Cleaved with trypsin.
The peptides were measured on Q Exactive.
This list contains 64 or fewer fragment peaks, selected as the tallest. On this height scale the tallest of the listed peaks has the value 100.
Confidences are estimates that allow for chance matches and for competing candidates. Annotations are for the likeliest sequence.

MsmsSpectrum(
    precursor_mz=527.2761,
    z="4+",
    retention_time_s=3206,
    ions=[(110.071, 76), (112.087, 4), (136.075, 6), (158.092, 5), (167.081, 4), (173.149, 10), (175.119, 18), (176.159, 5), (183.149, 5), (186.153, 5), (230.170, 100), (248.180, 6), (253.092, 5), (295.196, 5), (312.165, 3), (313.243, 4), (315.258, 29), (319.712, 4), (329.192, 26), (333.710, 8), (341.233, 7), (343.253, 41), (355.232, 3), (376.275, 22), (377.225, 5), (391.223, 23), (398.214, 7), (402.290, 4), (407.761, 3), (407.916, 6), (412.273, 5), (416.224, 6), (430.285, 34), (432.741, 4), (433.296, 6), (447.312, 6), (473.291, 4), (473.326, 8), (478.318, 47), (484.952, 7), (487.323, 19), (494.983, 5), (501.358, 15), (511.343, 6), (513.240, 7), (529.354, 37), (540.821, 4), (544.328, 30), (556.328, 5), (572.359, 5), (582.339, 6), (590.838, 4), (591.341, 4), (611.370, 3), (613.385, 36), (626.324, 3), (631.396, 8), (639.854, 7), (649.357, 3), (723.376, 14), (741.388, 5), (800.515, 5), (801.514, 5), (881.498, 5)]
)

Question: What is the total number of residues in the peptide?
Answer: 14 residues long.

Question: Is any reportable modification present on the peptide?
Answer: Yes, report a TMT 6/10/11-plex tag on the N-terminus, oxidation on M6, a TMT 6/10/11-plex tag on K7 and phosphorylation on S11.

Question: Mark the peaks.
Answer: y1 (175.119); y3 (329.192); b1 (343.253); b2 (430.285); b3 (529.354); b4^2 (333.710); b5^2 (391.223); y1-NH3 (158.092); y3-NH3 (312.165); y4-H3PO4 (398.214); y5-H3PO4 (513.240); y6-H3PO4 (626.324); y7-H3PO4 (723.376); y8-H3PO4^2 (540.821); b2-H2O (412.273); b3-H2O (511.343); a1 (315.258); a2 (402.290); a3 (501.358); internal HD (253.092); imm. H (110.071); imm. R-NH3 (112.087); cleaved tag (230.170)

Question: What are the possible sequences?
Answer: [+229.1629]-LSVHDM[+15.9949]K[+229.1629]PLDS[+79.9663]PGR
Est. probability: 0.99

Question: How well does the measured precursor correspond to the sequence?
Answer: Error in ppm: +0.3 (calculated m/z 527.2759).

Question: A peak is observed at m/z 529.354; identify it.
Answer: The peak at m/z 529.354 is b3: the first 3 residues (LSV), charge 1+.

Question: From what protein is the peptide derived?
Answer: Thyroid receptor-interacting protein 11 (TRIP11, Q15643), residues 1881 to 1894.